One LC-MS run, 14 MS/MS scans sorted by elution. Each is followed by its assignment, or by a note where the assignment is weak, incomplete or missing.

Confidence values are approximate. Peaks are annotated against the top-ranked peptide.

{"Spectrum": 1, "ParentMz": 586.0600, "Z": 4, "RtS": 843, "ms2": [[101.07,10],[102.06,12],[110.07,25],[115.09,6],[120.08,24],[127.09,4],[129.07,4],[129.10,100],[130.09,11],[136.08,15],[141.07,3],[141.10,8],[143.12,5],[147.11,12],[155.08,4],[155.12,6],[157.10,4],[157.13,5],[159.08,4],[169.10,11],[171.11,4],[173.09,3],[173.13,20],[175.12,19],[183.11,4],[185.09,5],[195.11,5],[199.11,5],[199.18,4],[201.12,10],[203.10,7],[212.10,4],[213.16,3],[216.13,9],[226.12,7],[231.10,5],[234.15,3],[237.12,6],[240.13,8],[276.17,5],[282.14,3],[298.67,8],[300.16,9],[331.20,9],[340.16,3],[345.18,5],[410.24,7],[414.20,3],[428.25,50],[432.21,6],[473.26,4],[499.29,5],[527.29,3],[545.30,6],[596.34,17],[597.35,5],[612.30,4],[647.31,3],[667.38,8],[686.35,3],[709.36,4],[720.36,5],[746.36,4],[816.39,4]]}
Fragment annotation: y1 at 147.11; y2 at 234.15; y3 at 331.20; y4 at 428.25; y5 at 499.29; y6 at 596.34; y6++ at 298.67; y7 at 667.38; b2 at 201.12; b5 at 545.30; y1-H2O at 129.10; y1-NH3 at 130.09; y2-H2O at 216.13; y3-H2O++ at 157.10; y4-H2O at 410.24; b2-H2O at 183.11; b5-H2O at 527.29; a2 at 173.13; internal APA at 240.13; internal PPS at 282.14; internal PNQ at 340.16; internal SKE at 345.18; internal SSKE at 432.21; imm. Q at 101.07; imm. E at 102.06; imm. F at 120.08
Best hit: LSSKEPNQKDDGVFKAPAPPSK selected as M+1
Reliability: good

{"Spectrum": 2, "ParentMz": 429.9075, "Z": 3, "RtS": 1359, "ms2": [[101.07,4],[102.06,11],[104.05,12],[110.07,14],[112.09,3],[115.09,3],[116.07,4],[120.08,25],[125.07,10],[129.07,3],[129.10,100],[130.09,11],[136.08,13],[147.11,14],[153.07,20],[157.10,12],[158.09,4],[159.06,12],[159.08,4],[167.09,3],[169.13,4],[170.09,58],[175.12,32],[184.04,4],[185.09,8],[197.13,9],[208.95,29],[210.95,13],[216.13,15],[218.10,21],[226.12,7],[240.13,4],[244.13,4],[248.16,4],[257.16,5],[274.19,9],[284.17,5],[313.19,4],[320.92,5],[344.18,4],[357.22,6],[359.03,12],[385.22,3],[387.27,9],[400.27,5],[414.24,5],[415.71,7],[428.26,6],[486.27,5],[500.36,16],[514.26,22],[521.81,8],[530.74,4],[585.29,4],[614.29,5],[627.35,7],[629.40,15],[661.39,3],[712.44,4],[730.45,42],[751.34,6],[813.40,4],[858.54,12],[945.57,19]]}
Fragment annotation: y1 at 175.12; y2 at 274.19; y3 at 387.27; y4 at 500.36; y5 at 629.40; y6 at 730.45; y7 at 858.54; y8 at 945.57; y9++ at 521.81; y1-NH3 at 158.09; y2-NH3 at 257.16; y6-H2O at 712.44; a2 at 218.10; internal PSK at 313.19; internal TEL at 344.18; internal PSKT at 414.24; imm. E at 102.06; imm. M at 104.05; imm. R-NH3 at 112.09
Best hit: NMPSKTELIVR
Reliability: firm

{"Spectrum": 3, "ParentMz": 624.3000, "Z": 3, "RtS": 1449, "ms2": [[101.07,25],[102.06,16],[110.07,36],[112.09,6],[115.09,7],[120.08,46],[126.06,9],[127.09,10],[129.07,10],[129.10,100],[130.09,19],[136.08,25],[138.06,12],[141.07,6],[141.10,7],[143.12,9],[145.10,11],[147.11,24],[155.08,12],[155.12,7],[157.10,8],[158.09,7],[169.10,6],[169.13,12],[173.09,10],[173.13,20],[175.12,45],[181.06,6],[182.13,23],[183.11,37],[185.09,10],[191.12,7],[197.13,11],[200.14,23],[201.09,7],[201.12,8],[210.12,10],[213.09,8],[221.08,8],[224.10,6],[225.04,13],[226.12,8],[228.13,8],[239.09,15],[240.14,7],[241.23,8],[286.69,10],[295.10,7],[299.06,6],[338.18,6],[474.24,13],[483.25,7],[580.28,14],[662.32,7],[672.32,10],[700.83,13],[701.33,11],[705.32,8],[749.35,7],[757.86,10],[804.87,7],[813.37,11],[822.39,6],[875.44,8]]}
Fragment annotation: y1 at 175.12; y4++ at 286.69; y7++ at 474.24; y9++ at 580.28; y11++ at 672.32; y12++ at 700.83; y13++ at 757.86; b2 at 228.13; y1-NH3 at 158.09; y13-NH3++ at 749.35; y14-NH3++ at 813.37; b2-H2O at 210.12; b3-H2O at 338.18; a1 at 101.07; a2 at 200.14; imm. E at 102.06; imm. R-NH3 at 112.09
Best hit: QVQNGPSPDEMDIQRR selected as M+1
Reliability: good

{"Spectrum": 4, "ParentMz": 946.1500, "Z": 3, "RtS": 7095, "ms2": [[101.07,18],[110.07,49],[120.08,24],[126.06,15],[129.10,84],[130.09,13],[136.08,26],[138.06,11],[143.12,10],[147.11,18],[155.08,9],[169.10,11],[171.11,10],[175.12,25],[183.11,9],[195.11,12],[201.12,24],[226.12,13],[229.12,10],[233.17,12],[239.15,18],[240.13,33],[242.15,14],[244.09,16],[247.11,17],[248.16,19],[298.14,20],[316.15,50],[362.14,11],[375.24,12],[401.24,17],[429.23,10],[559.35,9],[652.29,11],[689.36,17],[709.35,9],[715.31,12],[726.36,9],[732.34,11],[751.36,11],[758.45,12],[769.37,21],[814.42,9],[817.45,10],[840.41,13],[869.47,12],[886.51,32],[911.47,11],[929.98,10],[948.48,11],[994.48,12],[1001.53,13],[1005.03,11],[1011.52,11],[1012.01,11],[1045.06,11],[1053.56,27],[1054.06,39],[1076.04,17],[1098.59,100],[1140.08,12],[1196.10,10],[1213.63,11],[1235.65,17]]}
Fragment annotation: y1 at 175.12; y3 at 375.24; y5 at 559.35; y7 at 758.45; y8 at 886.51; y9 at 1001.53; y10 at 1098.59; y11 at 1235.65; y13++ at 726.36; y16++ at 911.47; y18++ at 1011.52; y19++ at 1076.04; y20++ at 1140.08; b2 at 201.12; b3 at 316.15; b4 at 429.23; y8-NH3 at 869.47; y21-NH3++ at 1196.10; b2-H2O at 183.11; b3-H2O at 298.14; a4 at 401.24; imm. Q at 101.07; imm. H at 110.07
Best hit: LSDLQ[Deamidated]KEAEKLESEHPDQAQAILSR
Reliability: tentative
Next best: LSDLQKEAEKLESEHPDQAQAILSR selected as M+1 - tentative
The 1 Da shift has two readings: isotope or deamidation.

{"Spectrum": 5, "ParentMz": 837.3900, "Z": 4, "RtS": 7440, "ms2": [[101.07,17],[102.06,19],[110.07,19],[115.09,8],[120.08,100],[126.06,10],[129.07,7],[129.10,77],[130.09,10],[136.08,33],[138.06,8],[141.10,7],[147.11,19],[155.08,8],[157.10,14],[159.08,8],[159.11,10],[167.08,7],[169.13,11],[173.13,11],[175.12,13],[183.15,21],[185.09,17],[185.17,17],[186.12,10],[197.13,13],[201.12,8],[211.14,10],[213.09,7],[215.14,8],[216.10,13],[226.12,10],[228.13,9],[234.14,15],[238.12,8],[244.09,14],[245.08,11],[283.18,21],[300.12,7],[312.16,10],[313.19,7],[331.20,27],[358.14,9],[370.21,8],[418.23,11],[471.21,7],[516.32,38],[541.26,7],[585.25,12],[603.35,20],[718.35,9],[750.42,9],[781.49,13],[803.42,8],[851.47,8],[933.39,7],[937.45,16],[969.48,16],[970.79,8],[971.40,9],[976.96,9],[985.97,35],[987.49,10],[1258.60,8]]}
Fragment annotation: y1 at 147.11; y2 at 234.14; y5 at 516.32; y6 at 603.35; y7 at 750.42; y8 at 851.47; y11 at 1258.60; y17++ at 937.45; y18++ at 985.97; b2 at 159.08; y1-H2O at 129.10; y1-NH3 at 130.09; y18-H2O++ at 976.96; b3-H2O at 238.12; a3 at 228.13; internal PGK at 283.18; internal PSD at 300.12; internal SPGK at 370.21; internal PITND at 541.26; imm. E at 102.06; imm. F at 120.08; imm. Y at 136.08
Best hit: ASPITNDGEDEFVPSDGLDKDEYTFSPGKSK selected as M+1
Reliability: good

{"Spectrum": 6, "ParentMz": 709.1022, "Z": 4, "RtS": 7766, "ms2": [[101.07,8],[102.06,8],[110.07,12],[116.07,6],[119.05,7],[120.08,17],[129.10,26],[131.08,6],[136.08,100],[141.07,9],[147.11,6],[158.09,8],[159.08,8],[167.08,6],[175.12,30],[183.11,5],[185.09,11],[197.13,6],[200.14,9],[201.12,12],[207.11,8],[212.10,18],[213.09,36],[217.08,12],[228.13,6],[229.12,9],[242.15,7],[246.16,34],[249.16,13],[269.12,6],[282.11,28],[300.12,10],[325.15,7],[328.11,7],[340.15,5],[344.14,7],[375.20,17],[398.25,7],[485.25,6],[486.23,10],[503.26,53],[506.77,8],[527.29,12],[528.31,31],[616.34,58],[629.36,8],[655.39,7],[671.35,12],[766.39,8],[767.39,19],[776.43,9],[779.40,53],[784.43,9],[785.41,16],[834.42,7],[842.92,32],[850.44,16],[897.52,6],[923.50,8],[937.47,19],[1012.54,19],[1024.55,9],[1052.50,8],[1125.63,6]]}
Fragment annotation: y1 at 175.12; y2 at 246.16; y3 at 375.20; y4 at 503.26; y5 at 616.34; y6 at 779.40; y7 at 850.44; y8 at 937.47; y9 at 1052.50; b3 at 398.25; b4 at 527.29; b5 at 655.39; b6 at 784.43; b7 at 897.52; b8 at 1012.54; b8++ at 506.77; b9 at 1125.63; b11++ at 671.35; b13++ at 785.41; b14++ at 842.92; y1-NH3 at 158.09; y4-H2O at 485.25; y4-NH3 at 486.23; b14-NH3++ at 834.42; internal SA-CO at 131.08; internal SA-H2O at 141.07; internal SA at 159.08; internal LS-H2O at 183.11; internal DP-CO at 185.09; internal LS at 201.12; internal DP at 213.09; internal SE at 217.08; internal LQ at 242.15; internal PDS-H2O at 282.11; internal PDS at 300.12; internal DDP at 328.11; internal LDD at 344.14; imm. Q at 101.07; imm. E at 102.06; imm. Y at 136.08
Best hit: RLQEKELDLSELDDPDSAYLQEAR
Reliability: firm

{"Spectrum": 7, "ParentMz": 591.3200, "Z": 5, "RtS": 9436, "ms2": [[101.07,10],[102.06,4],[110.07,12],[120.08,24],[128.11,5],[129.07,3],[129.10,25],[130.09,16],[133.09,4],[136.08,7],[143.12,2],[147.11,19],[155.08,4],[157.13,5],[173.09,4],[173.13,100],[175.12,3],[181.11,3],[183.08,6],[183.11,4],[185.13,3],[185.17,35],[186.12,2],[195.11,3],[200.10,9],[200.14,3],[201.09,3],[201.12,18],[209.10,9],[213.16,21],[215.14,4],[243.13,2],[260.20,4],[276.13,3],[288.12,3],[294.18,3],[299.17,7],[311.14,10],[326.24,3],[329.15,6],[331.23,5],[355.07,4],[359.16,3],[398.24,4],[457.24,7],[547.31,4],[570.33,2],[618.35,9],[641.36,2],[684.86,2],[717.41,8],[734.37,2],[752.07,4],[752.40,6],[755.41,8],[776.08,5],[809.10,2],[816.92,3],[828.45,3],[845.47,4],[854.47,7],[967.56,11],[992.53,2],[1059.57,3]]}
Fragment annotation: y1 at 147.11; y2 at 260.20; y3 at 331.23; y5 at 547.31; y6 at 618.35; y7 at 717.41; y8 at 845.47; y20+++ at 752.07; b2 at 201.12; y1-H2O at 129.10; y1-NH3 at 130.09; y8-NH3 at 828.45; b2-H2O at 183.11; a2 at 173.13; internal AL-CO at 157.13; internal AH-CO at 181.11; internal EA-H2O at 183.08; internal AL at 185.13; internal GK at 186.12; internal AQ at 200.10; internal EA at 201.09; internal AH at 209.10; internal LE-CO at 215.14; internal LE at 243.13; internal FQ at 276.13; internal ATD at 288.12; internal AQV at 299.17; internal EAQ-H2O at 311.14; internal EAQ at 329.15; internal ATDA at 359.16; imm. Q at 101.07; imm. E at 102.06; imm. H at 110.07; imm. F at 120.08; y20+++ iso1 at 752.40
Best hit: SLEAQVAHADQQLRDLGKFQVATDALK
Reliability: good

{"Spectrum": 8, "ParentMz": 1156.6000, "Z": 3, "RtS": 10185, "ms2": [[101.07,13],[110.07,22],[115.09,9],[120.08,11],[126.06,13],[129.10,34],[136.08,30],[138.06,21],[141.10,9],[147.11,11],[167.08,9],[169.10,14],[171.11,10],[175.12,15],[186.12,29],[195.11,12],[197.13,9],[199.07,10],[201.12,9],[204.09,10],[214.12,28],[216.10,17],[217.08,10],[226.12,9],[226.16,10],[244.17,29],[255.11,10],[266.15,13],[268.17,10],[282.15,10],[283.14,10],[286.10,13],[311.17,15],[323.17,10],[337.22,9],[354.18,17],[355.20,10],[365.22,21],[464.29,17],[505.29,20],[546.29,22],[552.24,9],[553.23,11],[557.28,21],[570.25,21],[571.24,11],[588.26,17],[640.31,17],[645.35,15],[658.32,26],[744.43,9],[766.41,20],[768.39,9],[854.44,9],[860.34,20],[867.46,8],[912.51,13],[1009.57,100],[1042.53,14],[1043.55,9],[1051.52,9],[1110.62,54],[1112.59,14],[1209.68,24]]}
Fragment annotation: y1 at 147.11; y2 at 244.17; y5 at 546.29; y6 at 645.35; y7 at 744.43; y9 at 912.51; y10 at 1009.57; y10++ at 505.29; y11 at 1110.62; y12 at 1209.68; b2 at 214.12; b6 at 588.26; y1-H2O at 129.10; y2-H2O at 226.16; y3-NH3 at 355.20; b3-H2O at 283.14; b6-H2O at 570.25; b6-NH3 at 571.24; a2 at 186.12; internal AP-CO at 141.10; internal AP at 169.10; internal AV at 171.11; internal PP at 195.11; internal PV at 197.13; internal SE-H2O at 199.07; internal TV at 201.12; internal NT at 216.10; internal SE at 217.08; internal QP at 226.12; internal APP at 266.15; internal PAV at 268.17; internal PPS at 282.15; internal PVN at 311.17; internal PPAV at 365.22; internal PPAVV at 464.29; internal PPSFQT at 658.32; imm. Q at 101.07; imm. F at 120.08
Best hit: NVSESAPPSFQTPVNTVSSTNLVTPPAVVSSQPK selected as M+1
Reliability: good

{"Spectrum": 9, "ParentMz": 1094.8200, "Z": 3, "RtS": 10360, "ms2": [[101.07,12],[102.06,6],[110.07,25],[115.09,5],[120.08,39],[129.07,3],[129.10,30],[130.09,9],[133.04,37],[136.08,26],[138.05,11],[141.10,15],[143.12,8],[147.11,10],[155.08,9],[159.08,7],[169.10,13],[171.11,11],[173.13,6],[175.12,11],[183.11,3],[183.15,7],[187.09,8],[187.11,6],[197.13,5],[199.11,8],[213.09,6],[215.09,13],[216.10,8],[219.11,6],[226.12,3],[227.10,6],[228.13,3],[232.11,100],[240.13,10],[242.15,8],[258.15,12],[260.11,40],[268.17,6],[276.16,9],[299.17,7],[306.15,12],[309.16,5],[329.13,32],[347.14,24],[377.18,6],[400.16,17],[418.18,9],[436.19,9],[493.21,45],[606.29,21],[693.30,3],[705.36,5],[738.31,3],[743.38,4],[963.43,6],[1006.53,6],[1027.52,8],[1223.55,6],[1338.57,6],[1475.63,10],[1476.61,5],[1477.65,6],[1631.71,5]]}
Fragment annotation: y1 at 147.11; y2 at 276.16; y3 at 436.19; y4 at 493.21; y5 at 606.29; y6 at 705.36; y10 at 1223.55; y11 at 1338.57; y12 at 1475.63; y12++ at 738.31; y14 at 1631.71; y16++ at 963.43; b2 at 260.11; b3 at 347.14; b4 at 418.18; y1-H2O at 129.10; y1-NH3 at 130.09; y2-H2O at 258.15; b3-H2O at 329.13; b4-H2O at 400.16; a1 at 133.04; a2 at 232.11; internal IG-CO at 143.12; internal SA at 159.08; internal VS-H2O at 169.10; internal IG at 171.11; internal VS at 187.11; internal NT at 216.10; internal AF at 219.11; internal QV at 228.13; internal SAF at 306.15; internal SAFA at 377.18; imm. Q at 101.07; imm. E at 102.06; imm. H at 110.07; imm. F at 120.08; imm. Y at 136.08
Best hit: C[Carbamidomethyl]VSAFANTEGGYVFFGVHDETC[Carbamidomethyl]QVIGC[Carbamidomethyl]EK selected as M+1
Reliability: good

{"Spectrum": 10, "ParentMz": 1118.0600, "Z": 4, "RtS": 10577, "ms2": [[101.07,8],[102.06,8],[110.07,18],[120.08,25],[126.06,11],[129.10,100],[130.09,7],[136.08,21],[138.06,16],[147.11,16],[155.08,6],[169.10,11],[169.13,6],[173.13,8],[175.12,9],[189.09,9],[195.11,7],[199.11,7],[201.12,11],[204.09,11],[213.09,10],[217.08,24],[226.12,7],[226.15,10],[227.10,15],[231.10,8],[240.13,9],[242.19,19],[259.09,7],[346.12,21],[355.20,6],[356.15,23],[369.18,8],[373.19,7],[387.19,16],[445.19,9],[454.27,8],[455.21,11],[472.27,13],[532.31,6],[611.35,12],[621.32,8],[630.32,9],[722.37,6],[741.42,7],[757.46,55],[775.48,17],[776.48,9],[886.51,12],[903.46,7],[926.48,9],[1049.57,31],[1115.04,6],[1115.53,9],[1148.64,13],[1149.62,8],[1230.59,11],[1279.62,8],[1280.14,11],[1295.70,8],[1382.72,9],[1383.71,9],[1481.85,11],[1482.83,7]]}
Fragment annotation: y1 at 147.11; y4 at 532.31; y6 at 757.46; y7 at 886.51; y8 at 1049.57; y9 at 1148.64; y10 at 1295.70; y11 at 1382.72; b2 at 242.19; b4 at 472.27; b8 at 926.48; b20++ at 1115.53; b22++ at 1230.59; b23++ at 1280.14; y1-H2O at 129.10; y1-NH3 at 130.09; b4-H2O at 454.27; internal EPK at 355.20; internal EPE at 356.15; internal EEVS at 445.19; internal PEEV at 455.21; internal PKEQK at 611.35; imm. Q at 101.07; imm. E at 102.06; imm. F at 120.08; imm. Y at 136.08
Best hit: LKTEPEEVSIEDSAQ[Deamidated]SDLKEVMVLNATESFVYEPKEQKK
Reliability: fair
Next best: LKTEPEEVSIEDSAQSDLKEVMVLN[Deamidated]ATESFVYEPKEQKK - speculative
The fragments leave the site open.

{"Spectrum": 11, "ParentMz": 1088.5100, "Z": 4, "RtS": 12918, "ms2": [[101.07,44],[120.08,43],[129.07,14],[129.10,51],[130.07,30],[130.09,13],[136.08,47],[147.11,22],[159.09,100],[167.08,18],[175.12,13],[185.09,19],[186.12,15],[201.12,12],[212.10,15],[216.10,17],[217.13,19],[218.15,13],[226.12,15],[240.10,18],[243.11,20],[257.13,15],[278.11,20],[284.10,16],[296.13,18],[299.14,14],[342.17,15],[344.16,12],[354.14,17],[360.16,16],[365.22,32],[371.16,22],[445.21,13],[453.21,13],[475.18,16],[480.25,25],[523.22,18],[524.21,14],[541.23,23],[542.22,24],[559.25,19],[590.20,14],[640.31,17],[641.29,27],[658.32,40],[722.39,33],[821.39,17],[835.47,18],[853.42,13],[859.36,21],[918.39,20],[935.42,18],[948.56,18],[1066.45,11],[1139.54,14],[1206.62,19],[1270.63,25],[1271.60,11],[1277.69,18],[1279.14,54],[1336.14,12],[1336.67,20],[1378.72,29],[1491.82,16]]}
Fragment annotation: y1 at 147.11; y2 at 218.15; y3 at 365.22; y4 at 480.25; y6 at 722.39; y7 at 835.47; y8 at 948.56; y10 at 1206.62; y11 at 1277.69; y12 at 1378.72; y13 at 1491.82; y22++ at 1279.14; y23++ at 1336.14; b4 at 445.21; b5 at 559.25; b6 at 658.32; b7 at 821.39; b8 at 935.42; y1-H2O at 129.10; y1-NH3 at 130.09; y2-NH3 at 201.12; y22-NH3++ at 1270.63; b3-H2O at 299.14; b5-H2O at 541.23; b5-NH3 at 542.22; b6-H2O at 640.31; b6-NH3 at 641.29; b8-NH3 at 918.39; internal PS-H2O at 167.08; internal PS at 185.09; internal NP at 212.10; internal SQ at 216.10; internal QN at 243.11; internal QQ at 257.13; internal YN at 278.11; internal SQQ at 344.16; internal PFD at 360.16; internal PSEG at 371.16; internal PFDD at 475.18; imm. Q at 101.07; imm. F at 120.08; imm. Y at 136.08; imm. W at 159.09
Best hit: TSQQNVYNPSEGSTWNPFDDDNFSKLTAEELLNKDFAK selected as M+1
Reliability: good

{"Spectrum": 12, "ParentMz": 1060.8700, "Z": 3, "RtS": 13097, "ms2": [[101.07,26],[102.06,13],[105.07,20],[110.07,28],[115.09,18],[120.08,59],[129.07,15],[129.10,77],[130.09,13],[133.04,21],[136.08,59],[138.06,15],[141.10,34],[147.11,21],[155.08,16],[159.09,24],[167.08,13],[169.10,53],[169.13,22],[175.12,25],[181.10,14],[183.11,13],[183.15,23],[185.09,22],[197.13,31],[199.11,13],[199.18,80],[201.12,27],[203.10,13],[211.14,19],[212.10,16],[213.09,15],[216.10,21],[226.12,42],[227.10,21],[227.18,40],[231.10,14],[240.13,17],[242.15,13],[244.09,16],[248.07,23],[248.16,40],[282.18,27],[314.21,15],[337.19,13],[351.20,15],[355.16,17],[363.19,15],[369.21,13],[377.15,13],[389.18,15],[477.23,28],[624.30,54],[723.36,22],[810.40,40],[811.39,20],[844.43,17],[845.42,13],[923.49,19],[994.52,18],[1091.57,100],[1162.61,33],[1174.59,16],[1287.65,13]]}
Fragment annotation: y1 at 147.11; y2 at 248.16; y3 at 363.19; y4 at 477.23; y5 at 624.30; y6 at 723.36; y7 at 810.40; y8 at 923.49; y9 at 994.52; y10 at 1091.57; y11 at 1162.61; b2 at 227.18; b3 at 314.21; b11 at 1174.59; b15++ at 845.42; y1-H2O at 129.10; y1-NH3 at 130.09; a2 at 199.18; internal AP-CO at 141.10; internal AP at 169.10; internal LS-H2O at 183.11; internal TT-H2O at 185.09; internal LS at 201.12; internal TT at 203.10; internal TE-H2O at 213.09; internal TE at 231.10; internal APA at 240.13; internal ADG at 244.09; internal SC[Carbamidomethyl] at 248.07; internal PAL at 282.18; internal PALS at 369.21; internal FND at 377.15; imm. E at 102.06; imm. F at 120.08; imm. C(cam) at 133.04; imm. W at 159.09
Best hit: LLSC[Carbamidomethyl]SADGTLRLWN[Deamidated]TTEVAPALSVFNDTK
Reliability: good

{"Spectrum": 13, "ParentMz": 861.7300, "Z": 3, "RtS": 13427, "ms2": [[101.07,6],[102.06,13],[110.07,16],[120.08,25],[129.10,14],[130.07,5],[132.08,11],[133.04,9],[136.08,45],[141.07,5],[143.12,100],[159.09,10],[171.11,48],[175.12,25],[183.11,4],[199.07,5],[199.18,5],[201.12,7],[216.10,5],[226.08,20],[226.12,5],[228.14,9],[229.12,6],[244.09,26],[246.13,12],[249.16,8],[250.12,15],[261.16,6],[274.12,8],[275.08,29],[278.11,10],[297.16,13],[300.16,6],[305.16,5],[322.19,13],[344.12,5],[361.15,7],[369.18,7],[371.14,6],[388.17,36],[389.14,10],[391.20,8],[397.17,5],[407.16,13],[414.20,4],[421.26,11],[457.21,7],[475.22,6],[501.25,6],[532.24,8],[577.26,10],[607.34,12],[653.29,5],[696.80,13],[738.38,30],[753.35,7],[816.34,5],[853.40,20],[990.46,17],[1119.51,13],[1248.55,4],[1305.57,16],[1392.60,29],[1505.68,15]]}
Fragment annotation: y1 at 175.12; y2 at 322.19; y3 at 421.26; y4 at 607.34; y5 at 738.38; y6 at 853.40; y7 at 990.46; y8 at 1119.51; y9 at 1248.55; y10 at 1305.57; y10++ at 653.29; y11 at 1392.60; y11++ at 696.80; y12 at 1505.68; y12++ at 753.35; b2 at 171.11; b3 at 300.16; b4 at 414.20; b5 at 577.26; y2-NH3 at 305.16; b4-NH3 at 397.17; a2 at 143.12; internal LS-H2O at 183.11; internal LS at 201.12; internal EN-CO at 216.10; internal EN-H2O at 226.08; internal IN at 228.14; internal VE at 229.12; internal EN at 244.09; internal C[Carbamidomethyl]L-CO at 246.13; internal NY-CO at 250.12; internal C[Carbamidomethyl]L at 274.12; internal NC[Carbamidomethyl] at 275.08; internal NY at 278.11; internal INC[Carbamidomethyl] at 388.17; internal NYI at 391.20; internal ENY at 407.16; internal INC[Carbamidomethyl]L at 501.25; imm. E at 102.06; imm. H at 110.07; imm. F at 120.08; imm. C(cam) at 133.04; imm. Y at 136.08; imm. W at 159.09
Best hit: AVENYINC[Carbamidomethyl]LLSGEEHDMWVFR selected as M+1
Reliability: tentative
Next best: AVENYIN[Deamidated]C[Carbamidomethyl]LLSGEEHDMWVFR - speculative
The 1 Da shift has two readings: isotope or deamidation.

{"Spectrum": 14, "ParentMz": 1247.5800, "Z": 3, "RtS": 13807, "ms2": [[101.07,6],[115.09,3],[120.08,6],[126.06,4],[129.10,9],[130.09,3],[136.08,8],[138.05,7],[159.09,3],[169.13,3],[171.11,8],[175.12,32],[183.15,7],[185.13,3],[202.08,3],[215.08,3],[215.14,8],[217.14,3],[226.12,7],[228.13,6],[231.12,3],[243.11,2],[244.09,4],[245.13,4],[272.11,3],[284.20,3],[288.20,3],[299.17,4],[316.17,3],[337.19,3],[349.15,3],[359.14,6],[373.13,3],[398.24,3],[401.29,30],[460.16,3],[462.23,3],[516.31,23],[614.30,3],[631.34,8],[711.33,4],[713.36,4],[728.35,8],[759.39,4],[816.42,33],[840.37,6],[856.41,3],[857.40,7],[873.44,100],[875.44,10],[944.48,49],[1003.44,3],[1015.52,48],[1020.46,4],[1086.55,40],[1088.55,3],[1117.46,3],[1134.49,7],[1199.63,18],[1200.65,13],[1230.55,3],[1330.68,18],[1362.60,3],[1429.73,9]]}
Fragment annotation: y1 at 175.12; y2 at 288.20; y3 at 401.29; y4 at 516.31; y5 at 631.34; y5++ at 316.17; y6 at 759.39; y7 at 816.42; y8 at 873.44; y9 at 944.48; y10 at 1015.52; y11 at 1086.55; y12 at 1199.63; y13 at 1330.68; y14 at 1429.73; b2 at 171.11; b3 at 284.20; b4 at 398.24; b7 at 728.35; b8 at 857.40; b9 at 1020.46; b10 at 1134.49; b12 at 1362.60; y8-NH3 at 856.41; b7-NH3 at 711.33; b8-NH3 at 840.37; b9-NH3 at 1003.44; b10-NH3 at 1117.46; b11-NH3 at 1230.55; internal AL at 185.13; internal NS at 202.08; internal TL at 215.14; internal ML-CO at 217.14; internal LN at 228.13; internal VM at 231.12; internal GGQ at 243.11; internal NE at 244.09; internal ML at 245.13; internal ALN at 299.17; internal NEE at 373.13; imm. Q at 101.07; imm. Y at 136.08
Best hit: VALNSNEEYNLDQ[Deamidated]EDSSGMTLVMLAAAGGQDDLLR
Reliability: fair
Next best: VALNSNEEYNLDQEDSSGMTLVMLAAAGGQDDLLR selected as M+1 - speculative; VALNSNEEYN[Deamidated]LDQEDSSGMTLVMLAAAGGQDDLLR - speculative

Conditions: organism=Homo sapiens. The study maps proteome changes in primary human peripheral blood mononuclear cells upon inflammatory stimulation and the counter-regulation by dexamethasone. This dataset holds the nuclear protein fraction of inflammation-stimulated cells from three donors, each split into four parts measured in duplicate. Recorded for this sample: material: peripheral blood mononuclear cells; treatment: inflammatory stimulation; extract: nuclear proteins; method: Q Exactive LC-MS/MS. Digestion protease: trypsin. Method used for fragmentation: HCD.